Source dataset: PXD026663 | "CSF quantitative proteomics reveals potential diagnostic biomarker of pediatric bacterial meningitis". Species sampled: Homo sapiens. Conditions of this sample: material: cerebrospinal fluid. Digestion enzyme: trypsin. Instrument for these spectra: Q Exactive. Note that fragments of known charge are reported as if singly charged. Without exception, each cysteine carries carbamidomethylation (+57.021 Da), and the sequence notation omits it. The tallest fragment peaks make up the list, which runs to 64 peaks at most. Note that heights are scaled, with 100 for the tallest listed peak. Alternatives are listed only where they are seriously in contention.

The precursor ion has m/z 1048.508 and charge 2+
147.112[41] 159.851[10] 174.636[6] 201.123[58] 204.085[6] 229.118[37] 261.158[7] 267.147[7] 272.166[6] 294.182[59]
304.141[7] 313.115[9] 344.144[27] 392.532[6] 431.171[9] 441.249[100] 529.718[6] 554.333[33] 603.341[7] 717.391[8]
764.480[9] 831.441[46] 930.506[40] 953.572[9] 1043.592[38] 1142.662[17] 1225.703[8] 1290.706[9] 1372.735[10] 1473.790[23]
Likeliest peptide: DLDSQTM[Oxidation]M[Oxidation]VLVNYIFFK - 0.99
Modified residues: oxidation on M7 and oxidation on M8; Molecular formula: C95H146N20O29S2; Calculated mass: 2095.0006 Da; Bonds covered: 11 of 16; Source protein: Alpha-1-antichymotrypsin (SERPINA3, P01011); Neutral mass: 2095.001 Da
Assigned peaks:
147.112[41](y1) 159.851[10](?) 174.636[6](?) 201.123[58](a2) 204.085[6](?) 229.118[37](b2) 261.158[7](internal-IF) 267.147[7](?) 272.166[6](?) 294.182[59](y2)
304.141[7](?) 313.115[9](?) 344.144[27](b3) 392.532[6](?) 431.171[9](?) 441.249[100](y3) 529.718[6](?) 554.333[33](y4) 603.341[7](?) 717.391[8](y5)
764.480[9](?) 831.441[46](y6) 930.506[40](y7) 953.572[9](?) 1043.592[38](y8) 1142.662[17](y9) 1225.703[8](y10-CH4SO) 1290.706[9](?) 1372.735[10](y11-CH4SO) 1473.790[23](?)